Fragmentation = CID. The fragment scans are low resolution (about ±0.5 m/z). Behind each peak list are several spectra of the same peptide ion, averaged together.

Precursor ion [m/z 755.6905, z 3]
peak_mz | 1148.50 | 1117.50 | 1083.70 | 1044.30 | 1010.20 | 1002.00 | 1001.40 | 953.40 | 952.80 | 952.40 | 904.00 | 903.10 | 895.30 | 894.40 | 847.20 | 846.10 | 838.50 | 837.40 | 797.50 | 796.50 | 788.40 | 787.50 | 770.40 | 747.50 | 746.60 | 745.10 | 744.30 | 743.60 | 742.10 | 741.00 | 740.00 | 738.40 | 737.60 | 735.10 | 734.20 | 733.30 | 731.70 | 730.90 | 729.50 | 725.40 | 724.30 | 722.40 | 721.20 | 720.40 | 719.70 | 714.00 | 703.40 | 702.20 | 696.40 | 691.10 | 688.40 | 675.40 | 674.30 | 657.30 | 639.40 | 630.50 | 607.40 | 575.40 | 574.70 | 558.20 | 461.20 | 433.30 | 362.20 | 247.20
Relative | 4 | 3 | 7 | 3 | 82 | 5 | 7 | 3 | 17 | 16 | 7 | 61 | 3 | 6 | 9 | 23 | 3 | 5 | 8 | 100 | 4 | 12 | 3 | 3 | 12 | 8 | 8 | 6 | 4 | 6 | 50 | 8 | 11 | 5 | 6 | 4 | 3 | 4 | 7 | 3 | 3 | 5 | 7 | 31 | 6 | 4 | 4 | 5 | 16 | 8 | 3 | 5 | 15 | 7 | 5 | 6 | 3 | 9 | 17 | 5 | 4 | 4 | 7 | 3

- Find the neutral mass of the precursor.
  2264.050 Da, obtained as 3 × (m/z − 1.00728).

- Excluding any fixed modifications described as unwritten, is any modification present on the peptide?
  No, there is none to report.

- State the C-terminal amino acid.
  Arginine, written R.

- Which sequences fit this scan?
  - VFDVNVLSNEPFSDHDFQR [very high, 99%]

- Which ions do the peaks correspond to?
  b2: 247.20
b3: 362.20
b4: 461.20
y9^2: 574.70
b5: 575.40
y10^2: 639.40
b6: 674.30
b6 13C: 675.40
y11^2: 696.40
y12^2: 740.00
b7-NH3: 770.40
b7: 787.50
b7 13C: 788.40
y13^2: 796.50
y14^2: 846.10
y15^2: 903.10
y16^2: 952.80
y17^2: 1010.20
y18^2: 1083.70
b10: 1117.50
y9: 1148.50

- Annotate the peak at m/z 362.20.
  m/z: 362.20 | Ion: b3 | Description: the first 3 residues (VFD), charge 1+